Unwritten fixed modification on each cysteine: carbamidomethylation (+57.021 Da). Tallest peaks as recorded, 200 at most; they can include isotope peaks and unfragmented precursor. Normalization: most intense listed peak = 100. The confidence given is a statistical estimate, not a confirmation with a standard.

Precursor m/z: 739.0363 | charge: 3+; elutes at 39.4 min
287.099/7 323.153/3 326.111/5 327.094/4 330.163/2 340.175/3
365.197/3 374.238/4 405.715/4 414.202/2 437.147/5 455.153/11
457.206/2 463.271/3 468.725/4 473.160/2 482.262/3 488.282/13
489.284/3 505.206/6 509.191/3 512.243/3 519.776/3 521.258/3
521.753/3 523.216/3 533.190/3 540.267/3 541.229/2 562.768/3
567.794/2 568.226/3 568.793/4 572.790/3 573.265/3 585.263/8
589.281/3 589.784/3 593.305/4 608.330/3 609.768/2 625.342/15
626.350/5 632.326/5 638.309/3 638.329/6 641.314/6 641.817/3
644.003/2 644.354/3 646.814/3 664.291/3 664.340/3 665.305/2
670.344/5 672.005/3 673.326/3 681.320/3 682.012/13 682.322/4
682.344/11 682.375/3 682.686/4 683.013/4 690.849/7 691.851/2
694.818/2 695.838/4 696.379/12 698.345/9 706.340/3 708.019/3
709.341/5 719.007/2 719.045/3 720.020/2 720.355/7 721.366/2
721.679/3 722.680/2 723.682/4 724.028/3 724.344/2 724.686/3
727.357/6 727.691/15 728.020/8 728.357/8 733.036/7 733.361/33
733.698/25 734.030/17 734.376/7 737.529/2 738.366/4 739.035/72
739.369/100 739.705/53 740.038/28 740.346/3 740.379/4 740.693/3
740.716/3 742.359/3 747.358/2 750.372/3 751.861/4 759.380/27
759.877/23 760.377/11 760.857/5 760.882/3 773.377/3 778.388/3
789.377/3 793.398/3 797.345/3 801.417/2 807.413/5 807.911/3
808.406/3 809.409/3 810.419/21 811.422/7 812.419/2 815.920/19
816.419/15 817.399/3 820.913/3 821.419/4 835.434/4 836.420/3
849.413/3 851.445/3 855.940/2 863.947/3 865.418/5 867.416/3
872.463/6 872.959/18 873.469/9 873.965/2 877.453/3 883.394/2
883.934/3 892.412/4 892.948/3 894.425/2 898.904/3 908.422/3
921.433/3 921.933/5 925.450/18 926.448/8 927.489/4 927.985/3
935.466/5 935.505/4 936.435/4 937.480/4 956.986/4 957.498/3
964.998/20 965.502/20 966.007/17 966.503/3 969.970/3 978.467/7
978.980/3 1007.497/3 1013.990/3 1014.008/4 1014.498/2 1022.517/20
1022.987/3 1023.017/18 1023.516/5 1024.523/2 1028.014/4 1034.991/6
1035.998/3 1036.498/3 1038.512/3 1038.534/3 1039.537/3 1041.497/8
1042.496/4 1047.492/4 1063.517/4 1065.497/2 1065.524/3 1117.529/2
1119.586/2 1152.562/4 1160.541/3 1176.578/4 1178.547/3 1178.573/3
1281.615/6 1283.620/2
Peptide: GNDGQLLHVENIDNAHNLNK (confidence 0.99)
Mods: none; Chemical formula: C92H147N31O33; Calculated mass: 2214.0778 Da; Intensity explained: 65%; Bonds covered: 16 of 19; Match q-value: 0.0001; Order taken from the database: G1-N2, G4-Q5, L18-N19
Peak assignments: 374.238 y3, 488.282 y4, 625.342 y5, 696.379 y6, 810.419 y7, 405.715 y7++, 925.450 y8, 1038.534 y9, 519.776 y9++, 1152.562 y10, 1281.615 y11, 641.314 y11++, 690.849 y12++, 759.380 y13++, 815.920 y14++, 872.463 y15++, 964.998 y17++, 1022.517 y18++, 682.012 y18+++, 287.099 b3, 585.263 b6, 698.345 b7, 1063.517 b10, 589.281 b11++, 921.433 b17++, 1034.991 b19++, 340.175 y6-NH3++, 793.398 y7-NH3, 908.422 y8-NH3, 567.794 y10-H2O++, 682.322 y12-NH3++, 750.372 y13-H2O++, 807.413 y14-NH3++, 863.947 y15-NH3++, 927.489 y16-H2O++, 1014.008 y18-NH3++, 326.111 b4-H2O, 327.094 b4-NH3, 455.153 b5-NH3, 568.226 b6-NH3, 681.320 b7-NH3, 817.399 b8-H2O, 1160.541 b11-NH3, 694.818 b13-NH3++, 733.036 parent-H2O+++, 733.361 parent-NH3+++, 739.035 parent+++, 457.206 internal-NIDN, 489.284 y4 isotope, 589.784 b11++ isotope, 626.350 y5 isotope, 641.817 y11++ isotope, 682.344 y18+++ isotope, 733.698 parent-NH3+++ isotope, 734.030 parent-NH3+++ 2nd isotope, 739.369 parent+++ isotope, 739.705 parent+++ 2nd isotope, 740.038 parent+++ 3rd isotope, 759.877 y13++ isotope, 760.377 y13++ 2nd isotope, 760.882 y13++ 3rd isotope, 807.911 y14-NH3++ isotope, 808.406 y14-NH3++ 2nd isotope, 811.422 y7 isotope, 812.419 y7 2nd isotope, 816.419 y14++ isotope, 921.933 b17++ isotope, 926.448 y8 isotope, 927.985 y16-H2O++ isotope, 965.502 y17++ isotope, 966.007 y17++ 2nd isotope, 966.503 y17++ 3rd isotope, 1023.017 y18++ isotope, 1023.516 y18++ 2nd isotope, 1039.537 y9 isotope

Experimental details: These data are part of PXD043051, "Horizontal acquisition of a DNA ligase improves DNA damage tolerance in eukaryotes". Species sampled: Adineta vaga. The sample: material: whole animal soluble protein extract. Digestion of the proteins employed trypsin. The mass spectrometer used for acquisition was timsTOF Pro.